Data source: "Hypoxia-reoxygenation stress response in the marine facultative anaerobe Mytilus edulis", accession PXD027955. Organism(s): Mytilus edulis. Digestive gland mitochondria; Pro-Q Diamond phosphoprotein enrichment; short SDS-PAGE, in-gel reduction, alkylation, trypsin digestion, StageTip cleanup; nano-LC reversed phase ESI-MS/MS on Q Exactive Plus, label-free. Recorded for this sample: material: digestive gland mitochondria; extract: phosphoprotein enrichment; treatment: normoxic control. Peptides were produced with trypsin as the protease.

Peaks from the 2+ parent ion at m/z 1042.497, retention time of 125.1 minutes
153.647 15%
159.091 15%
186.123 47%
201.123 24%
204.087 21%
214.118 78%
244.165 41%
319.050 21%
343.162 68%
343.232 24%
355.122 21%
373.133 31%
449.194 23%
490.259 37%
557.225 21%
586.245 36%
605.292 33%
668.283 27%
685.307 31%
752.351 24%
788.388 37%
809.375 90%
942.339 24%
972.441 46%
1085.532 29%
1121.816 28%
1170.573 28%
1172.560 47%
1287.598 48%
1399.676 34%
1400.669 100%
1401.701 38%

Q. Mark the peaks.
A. 186.123 a2, 201.123 y2-NH3, 214.118 b2, 343.162 b3, 355.122 int(ENE-H2O), 373.133 int(ENE), 490.259 y5, 586.245 b5, 605.292 y6, 668.283 b6-NH3, 685.307 b6, 752.351 y7, 809.375 y8, 972.441 y9, 1085.532 y10, 1172.560 y11, 1399.676 y13

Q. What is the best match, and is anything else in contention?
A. NVENEVINSLYGFDANSAK
Confidence: confident, 99%
Other candidates: none

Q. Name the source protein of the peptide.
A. NAD(P)(+)--arginine ADP-ribosyltransferase (MEDL_27257, A0A8S3S2W2), residues 657 to 675 (shared; other genes: 2).